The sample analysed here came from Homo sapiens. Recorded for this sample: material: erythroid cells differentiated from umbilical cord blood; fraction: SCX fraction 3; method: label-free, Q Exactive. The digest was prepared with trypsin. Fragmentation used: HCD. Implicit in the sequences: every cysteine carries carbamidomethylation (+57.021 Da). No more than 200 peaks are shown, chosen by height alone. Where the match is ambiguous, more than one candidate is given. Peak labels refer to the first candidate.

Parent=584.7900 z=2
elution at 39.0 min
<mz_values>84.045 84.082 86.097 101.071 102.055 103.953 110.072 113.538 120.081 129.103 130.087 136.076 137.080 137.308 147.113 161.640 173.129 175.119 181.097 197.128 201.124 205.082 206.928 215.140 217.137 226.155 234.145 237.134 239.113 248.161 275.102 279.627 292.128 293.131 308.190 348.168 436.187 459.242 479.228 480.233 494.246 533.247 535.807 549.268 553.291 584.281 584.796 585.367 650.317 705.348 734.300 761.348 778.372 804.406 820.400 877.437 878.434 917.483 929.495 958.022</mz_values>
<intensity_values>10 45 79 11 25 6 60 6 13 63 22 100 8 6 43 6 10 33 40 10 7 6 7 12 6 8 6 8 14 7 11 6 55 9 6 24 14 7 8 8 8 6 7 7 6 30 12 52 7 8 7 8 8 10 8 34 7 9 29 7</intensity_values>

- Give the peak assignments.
  84.045  E-18 immonium
84.082  K-17 immonium
86.097  L/I immonium
101.071  Q immonium
102.055  E immonium
129.103  y(1)-18
130.087  y(1)-17
136.076  Y immonium
137.080  Y immonium isotope
147.113  y(1)
197.128  internal TI-18
215.140  internal TI
275.102  b(2)-17
292.128  b(2)
293.131  b(2) isotope
436.187  y(3)
494.246  y(8)-18^2+
549.268  y(4)
650.317  y(5)
761.348  y(6)-17
778.372  y(6)
877.437  y(7)
878.434  y(7) isotope

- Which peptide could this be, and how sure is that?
  YQVQTICEK
Estimated confidence: 90%
Also possible: none

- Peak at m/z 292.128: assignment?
  It is b(2) at m/z 292.128: the first 2 residues (YQ), charge 1+.

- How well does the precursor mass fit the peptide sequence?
  The error is +5.2 ppm relative to the theoretical m/z of 584.7870.

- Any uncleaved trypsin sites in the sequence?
  The peptide contains none.

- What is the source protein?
  Protein TASOR (TASOR, Q9UK61), residues 189 to 197.